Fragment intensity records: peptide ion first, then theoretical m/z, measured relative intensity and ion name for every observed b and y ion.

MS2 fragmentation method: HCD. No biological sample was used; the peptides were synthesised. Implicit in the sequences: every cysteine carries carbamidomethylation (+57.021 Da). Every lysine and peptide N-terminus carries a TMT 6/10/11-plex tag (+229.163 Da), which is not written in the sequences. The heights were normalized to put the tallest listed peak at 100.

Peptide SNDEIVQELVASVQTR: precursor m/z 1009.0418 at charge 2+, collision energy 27
175.1190/19 <y1+>|276.1666/4 <y2+>|317.2022/16 <b1+>|404.2252/11 <y3+>
431.2452/11 <b2+>|503.2936/8 <y4+>|546.2721/100 <b3+>|590.3256/17 <y5+>
661.3628/32 <y6+>|675.3147/51 <b4+>|760.4312/28 <y7+>|788.3987/55 <b5+>
873.5153/41 <y8+>|887.4672/50 <b6+>|1002.5579/22 <y9+>|1015.5258/22 <b7+>
1130.6165/44 <y10+>|1144.5684/39 <b8+>|1229.6848/54 <y11+>|1257.6525/28 <b9+>
1342.7689/27 <y12+>|1356.7208/28 <b10+>|1427.7579/16 <b11+>|1471.8115/66 <y13+>
1514.7899/5 <b12+>|1586.8384/9 <y14+>|1613.8584/3 <b13+>|1700.8813/11 <y15+>
1842.9646/7 <b15+>

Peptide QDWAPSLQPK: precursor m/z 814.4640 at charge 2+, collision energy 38
358.2288/19 <b1+>|376.2757/12 <y1+>|473.2557/74 <b2+>|473.3285/100 <y2+>
601.3871/5 <y3+>|659.3350/25 <b3+>|714.4711/3 <y4+>|730.3721/29 <b4+>
801.5032/2 <y5+>|827.4249/1 <b5+>|898.5559/18 <y6+>|914.4570/5 <b6+>
969.5930/4 <y7+>|1027.5410/4 <b7+>|1155.5996/7 <b8+>|1270.6993/1 <y9+>

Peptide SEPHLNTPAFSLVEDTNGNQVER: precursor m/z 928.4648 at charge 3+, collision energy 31
175.1190/11 <y1+>|304.1616/6 <y2+>|340.6819/31 <b4++>|397.2239/19 <b5++>
446.2448/30 <b2+>|454.2454/46 <b6++>|504.7692/46 <b7++>|531.2885/16 <y4+>
543.2976/8 <b3+>|553.2956/8 <b8++>|588.8141/50 <b9++>|645.3315/5 <y5+>
662.3484/31 <b10++>|680.3565/35 <b4+>|702.3529/15 <y6+>|705.8644/42 <b11++>
762.4064/22 <b12++>|793.4406/21 <b5+>|811.9406/13 <b13++>|816.3959/20 <y7+>
876.4619/7 <b14++>|888.4316/10 <y16++>|907.4835/31 <b6+>|917.4435/51 <y8+>
933.9754/10 <b15++>|1008.5312/38 <b7+>|1032.4705/55 <y9+>|1161.5131/100 <y10+>
1169.5747/3 <y21++>|1176.6211/5 <b9+>|1260.5815/75 <y11+>|1323.6895/4 <b10+>
1373.6655/26 <y12+>|1460.6976/41 <y13+>|1607.7660/16 <y14+>|1678.8031/7 <y15+>
1775.8558/29 <y16+>

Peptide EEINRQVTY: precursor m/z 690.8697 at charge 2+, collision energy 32
182.0812/22 <y1+>|283.1288/63 <y2+>|359.2128/52 <b1+>|436.2454/100 <b5++>
488.2554/85 <b2+>|500.2747/57 <b6++>|510.2558/7 <y4+>|549.8089/53 <b7++>
600.3327/84 <b8++>|601.3395/85 <b3+>|666.3569/12 <y5+>|715.3824/64 <b4+>
780.3999/27 <y6+>|871.4835/26 <b5+>|893.4839/58 <y7+>|999.5421/8 <b6+>
1022.5266/74 <y8+>|1098.6105/13 <b7+>

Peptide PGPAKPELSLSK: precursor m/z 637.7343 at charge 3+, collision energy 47
327.2230/8 <b1+>|376.2757/96 <y1+>|384.2444/100 <b2+>|455.2997/41 <b5++>
463.3078/99 <y2+>|481.2972/9 <b3+>|503.8261/3 <b6++>|552.3343/48 <b4+>
568.3474/43 <b7++>|576.3918/35 <y3+>|624.8895/9 <b8++>|663.4238/49 <y4+>
668.4055/11 <b9++>|680.4342/36 <y8++>|715.9528/2 <y9++>|764.4792/6 <y10++>
776.5079/27 <y5+>|905.5505/9 <y6+>|909.5922/6 <b5+>|1002.6033/69 <y7+>
1135.6876/2 <b7+>

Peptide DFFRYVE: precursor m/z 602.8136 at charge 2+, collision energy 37
148.0604/14 <y1+>|247.1288/12 <y2+>|345.1971/40 <b1+>|398.2212/87 <b4++>
479.7528/27 <b5++>|492.2656/52 <b2+>|529.2870/22 <b6++>|566.2933/7 <y4+>
639.3340/42 <b3+>|713.3617/14 <y5+>|860.4301/100 <y6+>

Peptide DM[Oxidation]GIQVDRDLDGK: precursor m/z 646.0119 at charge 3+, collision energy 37
345.1971/24 <b1+>|376.2757/7 <y1+>|433.2972/100 <y2+>|466.7718/58 <y6++>
492.2325/2 <b2+>|524.2852/4 <y7++>|548.3242/32 <y3+>|549.2540/5 <b3+>
573.8195/3 <y8++>|580.8002/2 <b8++>|637.8488/6 <y9++>|638.3137/5 <b9++>
661.4082/23 <y4+>|694.3907/5 <y10++>|722.9015/27 <y11++>|752.3692/14 <b11++>
776.4351/20 <y5+>|790.3967/10 <b5+>|796.4192/4 <y12++>|889.4651/8 <b6+>
932.5363/2 <y6+>|1004.4920/4 <b7+>|1274.6902/1 <y9+>|1560.7526/5 <b12+>

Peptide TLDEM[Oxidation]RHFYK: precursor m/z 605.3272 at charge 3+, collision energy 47
331.2179/39 <b1+>|376.2757/67 <y1+>|412.2368/8 <y4++>|444.3019/19 <b2+>
490.2874/14 <y5++>|539.3391/68 <y2+>|559.3289/100 <b3+>|686.4075/52 <y3+>
688.3715/33 <b4+>|823.4664/22 <y4+>|1438.6986/7 <b9+>

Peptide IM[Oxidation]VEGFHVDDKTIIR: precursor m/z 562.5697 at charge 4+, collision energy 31
175.1190/14 <y1+>|288.2030/1 <y2+>|343.2543/6 <b1+>|430.3000/16 <y5++>
442.5961/59 <y9+++>|487.8134/16 <y6++>|490.2897/14 <b2+>|491.6190/8 <y10+++>
502.3347/1 <y4+>|510.6261/43 <y11+++>|530.2784/26 <b7++>|545.3269/62 <y7++>
553.6403/3 <y12+++>|579.8126/5 <b8++>|582.6481/2 <b11+++>|586.6631/1 <y13+++>
589.3581/13 <b3+>|594.8611/100 <y8++>|616.3306/5 <b12+++>|635.6749/3 <y14+++>
637.3260/4 <b9++>|654.0253/6 <b13+++>|663.3906/52 <y9++>|691.7200/8 <b14+++>
694.8395/4 <b10++>|718.4007/16 <b4+>|736.9248/8 <y10++>|765.4355/32 <y11++>
775.4221/19 <b5+>|829.9568/8 <y12++>|879.4910/2 <y13++>|922.4905/28 <b6+>
953.0087/2 <y14++>

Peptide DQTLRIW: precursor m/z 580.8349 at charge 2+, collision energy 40
205.0972/26 <y1+>|318.1812/10 <y2+>|345.1971/48 <b1+>|422.2479/100 <b5++>
473.2557/26 <b2+>|474.2823/7 <y3+>|478.7899/9 <b6++>|574.3034/69 <b3+>
587.3664/7 <y4+>|687.3875/27 <b4+>|688.4141/15 <y5+>|816.4727/52 <y6+>
956.5726/1 <b6+>

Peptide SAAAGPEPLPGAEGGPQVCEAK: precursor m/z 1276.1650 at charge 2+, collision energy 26
317.2022/5 <b1+>|376.2757/22 <y1+>|388.2393/13 <b2+>|447.3128/20 <y2+>
459.2765/27 <b3+>|530.3136/58 <b4+>|576.3555/7 <y3+>|587.3350/39 <b5+>
684.3878/3 <b6+>|736.3861/24 <y4+>|764.8850/15 <y13++>|813.4304/83 <b7+>
835.4545/7 <y5+>|869.9534/14 <y15++>|910.4832/6 <b8+>|983.0011/17 <y17++>
1011.5118/27 <y18++>|1023.5672/100 <b9+>|1047.0304/14 <y19++>|1060.5658/13 <y7+>
1082.5490/9 <y20++>|1117.5873/10 <y8+>|1118.0675/5 <y21++>|1120.6200/2 <b10+>
1174.6088/27 <y9+>|1177.6415/4 <b11+>|1248.6786/11 <b12+>|1303.6514/11 <y10+>
1374.6885/3 <y11+>|1377.7212/15 <b13+>|1431.7100/3 <y12+>|1434.7427/5 <b14+>
1491.7640/4 <b15+>|1528.7627/46 <y13+>|1641.8468/1 <y14+>|1738.8995/14 <y15+>
1815.9438/3 <b18+>|1964.9949/1 <y17+>

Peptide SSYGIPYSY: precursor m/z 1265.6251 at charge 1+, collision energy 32
269.1132/1 <y2+>|317.2022/5 <b1+>|404.2343/8 <b2+>|529.2293/5 <y4+>
567.2976/13 <b3+>|624.3190/100 <b4+>|737.4031/54 <b5+>|834.4559/2 <b6+>
997.5192/4 <b7+>|1084.5513/2 <b8+>

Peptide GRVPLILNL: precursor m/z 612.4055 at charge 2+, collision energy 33
132.1019/3 <y1+>|246.1448/34 <y2+>|320.2106/2 <b4++>|359.2289/9 <y3+>
376.7527/19 <b5++>|433.2947/47 <b6++>|443.2928/6 <b2+>|472.3130/1 <y4+>
489.8367/79 <b7++>|542.3612/5 <b3+>|546.8582/100 <b8++>|682.4498/2 <y6+>
752.4980/4 <b5+>|865.5821/11 <b6+>|978.6661/10 <b7+>|1092.7091/1 <b8+>

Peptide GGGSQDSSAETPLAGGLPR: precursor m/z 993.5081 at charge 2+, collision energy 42
175.1190/100 <y1+>|272.1717/60 <y2+>|287.1917/32 <b1+>|344.2131/24 <b2+>
385.2558/10 <y3+>|401.2346/31 <b3+>|442.2773/13 <y4+>|488.2666/31 <b4+>
499.2987/24 <y5+>|570.3358/18 <y6+>|616.3252/25 <b5+>|683.4199/4 <y7+>
731.3522/88 <b6+>|780.4727/44 <y8+>|818.3842/21 <b7+>|881.5203/30 <y9+>
905.4162/26 <b8+>|976.4533/20 <b9+>|1010.5629/7 <y10+>|1081.6000/7 <y11+>
1105.4960/26 <b10+>|1168.6321/7 <y12+>|1206.5436/12 <b11+>|1255.6641/31 <y13+>
1370.6910/4 <y14+>